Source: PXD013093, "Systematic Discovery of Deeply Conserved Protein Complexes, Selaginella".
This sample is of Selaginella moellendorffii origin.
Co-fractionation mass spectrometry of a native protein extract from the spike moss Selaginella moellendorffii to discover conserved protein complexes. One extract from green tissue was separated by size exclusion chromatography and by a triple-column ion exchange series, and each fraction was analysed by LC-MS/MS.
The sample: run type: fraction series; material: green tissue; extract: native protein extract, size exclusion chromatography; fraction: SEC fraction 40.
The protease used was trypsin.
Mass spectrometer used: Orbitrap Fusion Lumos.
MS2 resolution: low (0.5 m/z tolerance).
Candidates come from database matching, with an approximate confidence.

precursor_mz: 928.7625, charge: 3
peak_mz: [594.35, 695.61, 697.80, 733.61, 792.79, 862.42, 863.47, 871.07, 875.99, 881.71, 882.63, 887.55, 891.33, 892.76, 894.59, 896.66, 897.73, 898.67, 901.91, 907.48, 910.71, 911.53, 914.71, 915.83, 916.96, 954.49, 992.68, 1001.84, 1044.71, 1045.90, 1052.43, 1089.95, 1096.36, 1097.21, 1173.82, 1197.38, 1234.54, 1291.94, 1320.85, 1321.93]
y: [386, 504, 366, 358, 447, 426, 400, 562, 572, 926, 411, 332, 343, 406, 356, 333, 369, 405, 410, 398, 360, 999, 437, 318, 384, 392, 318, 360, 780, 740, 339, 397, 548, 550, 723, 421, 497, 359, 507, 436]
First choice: VALHGGYYNFVDGAFEYWTFGADGK - probable
Chemical formula: C133H174N30O37; Theoretical neutral mass: 2783.2656 Da; Mass error: +0.0 ppm; Explained intensity: 31%; Protein: Carbonic anhydrase (SELMODRAFT_95906, D8RL10); Species: Selaginella moellendorffii; Stretches of unproven order: V1-G13, F20-K25
Annotated peaks: 695.61 y7; 697.80 b13(2+); 871.07 b16(2+); 881.71 y8; 882.63 y8 13C; 1044.71 y9; 1096.36 b19(2+); 1173.82 y10; 1320.85 y11; 1321.93 y11 13C